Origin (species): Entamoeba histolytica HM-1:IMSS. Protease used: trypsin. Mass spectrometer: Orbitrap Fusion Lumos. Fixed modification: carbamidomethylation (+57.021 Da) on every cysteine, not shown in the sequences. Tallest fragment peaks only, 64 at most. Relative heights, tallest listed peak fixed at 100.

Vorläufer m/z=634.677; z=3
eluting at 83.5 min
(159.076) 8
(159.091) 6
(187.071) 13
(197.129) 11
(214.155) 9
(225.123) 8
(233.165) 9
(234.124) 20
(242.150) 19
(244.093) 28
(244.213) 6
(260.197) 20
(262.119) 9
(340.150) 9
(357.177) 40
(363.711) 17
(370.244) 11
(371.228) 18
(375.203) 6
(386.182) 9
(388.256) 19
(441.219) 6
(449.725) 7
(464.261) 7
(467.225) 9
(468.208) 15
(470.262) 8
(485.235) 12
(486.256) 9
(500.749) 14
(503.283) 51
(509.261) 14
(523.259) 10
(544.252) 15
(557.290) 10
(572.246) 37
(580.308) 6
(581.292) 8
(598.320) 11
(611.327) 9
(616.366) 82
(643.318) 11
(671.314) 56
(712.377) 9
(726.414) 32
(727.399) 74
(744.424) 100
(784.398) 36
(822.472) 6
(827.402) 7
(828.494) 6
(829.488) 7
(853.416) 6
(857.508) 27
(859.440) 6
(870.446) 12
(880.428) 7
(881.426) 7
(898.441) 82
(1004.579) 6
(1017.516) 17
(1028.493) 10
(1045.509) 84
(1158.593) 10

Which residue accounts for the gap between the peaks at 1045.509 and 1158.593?
Taking the difference yields 113.084, in agreement with leucine or isoleucine (L/I), residue mass 113.084.

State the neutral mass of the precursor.
In daltons, 1901.009, from (m/z − 1.00728) × 3.

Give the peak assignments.
  260.197 y2
  388.256 y3
  503.283 y4
  616.366 y5
  744.424 y6
  857.508 y7
  1004.579 y8
  187.071 b2
  572.246 b5
  671.314 b6
  784.398 b7
  898.441 b8
  449.725 b8(2+)
  1045.509 b9
  523.259 b9(2+)
  1158.593 b10
  370.244 y3-H2O
  371.228 y3-NH3
  486.256 y4-NH3
  726.414 y6-H2O
  727.399 y6-NH3
  363.711 y6-H2O(2+)
  880.428 b8-H2O
  1028.493 b9-NH3
  159.076 a2
  544.252 a5
  643.318 a6
  870.446 a8
  1017.516 a9
  214.155 int LQ-CO
  234.124 int NF-CO
  242.150 int LQ
  244.093 int DQ
  262.119 int NF
  357.177 int QID
  375.203 int LNF
  386.182 int TFH
  464.261 int HVLN
  470.262 int LQID
  485.235 int QIDQ
  881.426 b8-H2O+i

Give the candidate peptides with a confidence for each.
1) ADTFHVLNFLQIDQLK 0.99

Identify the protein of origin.
Uncharacterized protein (EHI_086380, C4M8Y6), residues 21 to 36.

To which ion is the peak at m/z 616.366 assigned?
The ion y5 gives the peak at m/z 616.366; it corresponds to the last 5 residues (IDQLK), charge 1+.

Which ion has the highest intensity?
m/z 744.424 is y6: the last 6 residues (QIDQLK), charge 1+.